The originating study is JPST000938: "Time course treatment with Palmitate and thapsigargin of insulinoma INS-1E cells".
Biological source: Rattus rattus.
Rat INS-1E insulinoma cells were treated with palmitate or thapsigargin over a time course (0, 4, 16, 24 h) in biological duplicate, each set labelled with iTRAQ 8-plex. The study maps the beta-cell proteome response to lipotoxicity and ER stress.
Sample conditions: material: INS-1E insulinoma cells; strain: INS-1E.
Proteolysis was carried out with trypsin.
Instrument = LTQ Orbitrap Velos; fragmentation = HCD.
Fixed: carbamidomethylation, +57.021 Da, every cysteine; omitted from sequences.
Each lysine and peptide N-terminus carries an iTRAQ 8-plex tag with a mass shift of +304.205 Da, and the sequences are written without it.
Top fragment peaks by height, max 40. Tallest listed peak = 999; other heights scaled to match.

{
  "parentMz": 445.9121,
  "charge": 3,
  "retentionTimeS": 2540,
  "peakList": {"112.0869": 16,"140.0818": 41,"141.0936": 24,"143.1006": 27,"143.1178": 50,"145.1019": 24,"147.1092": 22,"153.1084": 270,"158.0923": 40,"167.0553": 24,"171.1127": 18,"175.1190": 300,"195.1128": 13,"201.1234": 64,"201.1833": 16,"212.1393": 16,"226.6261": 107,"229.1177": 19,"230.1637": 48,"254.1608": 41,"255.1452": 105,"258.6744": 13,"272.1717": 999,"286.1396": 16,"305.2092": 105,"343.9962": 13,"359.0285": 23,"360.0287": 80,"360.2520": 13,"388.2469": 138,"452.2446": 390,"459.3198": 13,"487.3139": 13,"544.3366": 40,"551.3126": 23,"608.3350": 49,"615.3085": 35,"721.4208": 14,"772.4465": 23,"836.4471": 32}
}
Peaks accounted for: Imm-R-NH3 112.0869; int(GL-CO) 143.1178; y1-NH3 158.0923; int(GL) 171.1127; y1 175.1190; int(LD-CO) 201.1234; int(LD) 229.1177; y2-H2O 254.1608; y2-NH3 255.1452; y2 272.1717; int(GLD) 286.1396; tag ion 305.2092; b1 452.2446; b2-CH4SO 487.3139; b3-CH4SO 544.3366; b2 551.3126; b3 608.3350; y5 615.3085; b4 721.4208; b5-CH4SO 772.4465; b5 836.4471
Match: M(ox)VGLDIDPR, secure
Mods: oxidation on M1 | Elemental formula: C50[13C]7H98N15[15N]O18S | Precursor error: -2.0 ppm | Share of listed intensity explained: 72% | Bond coverage: 7 of 8 | Stretches of unproven order: I6-D7